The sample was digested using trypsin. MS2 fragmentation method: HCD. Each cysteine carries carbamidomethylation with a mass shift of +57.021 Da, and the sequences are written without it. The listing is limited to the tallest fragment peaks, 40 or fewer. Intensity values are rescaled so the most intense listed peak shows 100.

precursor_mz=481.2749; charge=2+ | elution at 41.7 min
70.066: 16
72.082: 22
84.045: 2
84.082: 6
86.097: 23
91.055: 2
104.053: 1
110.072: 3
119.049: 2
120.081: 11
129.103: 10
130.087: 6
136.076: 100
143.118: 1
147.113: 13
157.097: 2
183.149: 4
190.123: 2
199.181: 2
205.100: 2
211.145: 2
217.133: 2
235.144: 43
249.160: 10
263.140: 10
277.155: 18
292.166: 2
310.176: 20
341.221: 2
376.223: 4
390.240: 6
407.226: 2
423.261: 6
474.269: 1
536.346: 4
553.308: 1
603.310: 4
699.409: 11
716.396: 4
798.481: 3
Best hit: YVYLIYK
Probability correct: 99%
Chemical formula: C50H72N8O11 | Calculated mass: 960.5321 Da | Cleavages seen: 6 of 6 | Precursor neutral mass: 960.535 Da | Stretches of unproven order: none
Explained peaks:
m/z 72.082: Imm-V
m/z 84.082: Imm-K-NH3
m/z 86.097: Imm-L/I
m/z 129.103: y1-H2O
m/z 130.087: y1-NH3
m/z 136.076: Imm-Y
m/z 147.113: y1
m/z 235.144: a2
m/z 249.160: int. YL-CO
m/z 263.140: b2
m/z 277.155: int. YL
m/z 292.166: y2-H2O
m/z 310.176: y2
m/z 376.223: int. VYL
m/z 390.240: int. YLI
m/z 423.261: y3
m/z 536.346: y4
m/z 699.409: y5
m/z 798.481: y6